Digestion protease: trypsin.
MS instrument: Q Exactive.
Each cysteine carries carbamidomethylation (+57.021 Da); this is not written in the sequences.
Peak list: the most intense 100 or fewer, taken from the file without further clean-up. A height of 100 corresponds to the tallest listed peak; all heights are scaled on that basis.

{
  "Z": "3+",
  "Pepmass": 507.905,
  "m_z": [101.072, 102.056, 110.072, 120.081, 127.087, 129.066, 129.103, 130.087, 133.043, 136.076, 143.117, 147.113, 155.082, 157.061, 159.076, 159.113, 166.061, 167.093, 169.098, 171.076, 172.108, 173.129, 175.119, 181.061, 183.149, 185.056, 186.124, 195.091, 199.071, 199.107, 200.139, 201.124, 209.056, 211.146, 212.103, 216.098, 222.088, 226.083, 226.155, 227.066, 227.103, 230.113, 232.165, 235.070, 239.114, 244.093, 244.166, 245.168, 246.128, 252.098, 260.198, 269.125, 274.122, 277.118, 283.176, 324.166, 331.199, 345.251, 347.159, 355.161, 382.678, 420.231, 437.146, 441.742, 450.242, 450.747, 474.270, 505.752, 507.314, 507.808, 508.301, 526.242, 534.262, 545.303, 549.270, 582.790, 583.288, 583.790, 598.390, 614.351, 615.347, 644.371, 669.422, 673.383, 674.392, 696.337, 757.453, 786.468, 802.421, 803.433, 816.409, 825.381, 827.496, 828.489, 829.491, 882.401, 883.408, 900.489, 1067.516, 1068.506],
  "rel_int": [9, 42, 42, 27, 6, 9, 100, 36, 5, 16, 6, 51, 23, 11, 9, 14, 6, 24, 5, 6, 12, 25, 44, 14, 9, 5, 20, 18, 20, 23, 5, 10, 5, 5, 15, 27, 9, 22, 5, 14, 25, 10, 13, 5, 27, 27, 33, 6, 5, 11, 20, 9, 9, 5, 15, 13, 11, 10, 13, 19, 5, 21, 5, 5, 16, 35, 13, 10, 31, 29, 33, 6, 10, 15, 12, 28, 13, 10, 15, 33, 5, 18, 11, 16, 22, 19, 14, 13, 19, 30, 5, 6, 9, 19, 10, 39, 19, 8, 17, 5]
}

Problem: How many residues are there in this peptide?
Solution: The peptide is 13 residues long.

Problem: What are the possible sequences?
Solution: NENPGKGEFECLK
Assignment confidence: high, 99%

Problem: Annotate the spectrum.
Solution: 102.056 (E immonium) | 120.081 (F immonium) | 129.103 (y(1)-H2O) | 130.087 (y(1)-NH3) | 133.043 (C(cam) immonium) | 147.113 (y(1)) | 216.098 (a(2)) | 226.083 (b(2)-H2O) | 227.066 (b(2)-NH3) | 244.093 (b(2)) | 260.198 (y(2)) | 269.125 (int. NPG) | 283.176 (int. PGK) | 420.231 (y(3)) | 437.146 (int. FEC) | 505.752 (y(8)²⁺) | 534.262 (y(9)²⁺) | 549.270 (y(4)) | 582.790 (y(10)²⁺) | 583.288 (y(10)²⁺ iso1) | 583.790 (y(10)²⁺ iso2) | 696.337 (y(5)) | 825.381 (y(6)) | 882.401 (y(7)) | 883.408 (y(7) iso1) | 1067.516 (y(9))

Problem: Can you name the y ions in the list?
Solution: y1, y2, y3, y4, y5, y6, y7, y8, y9 and y10.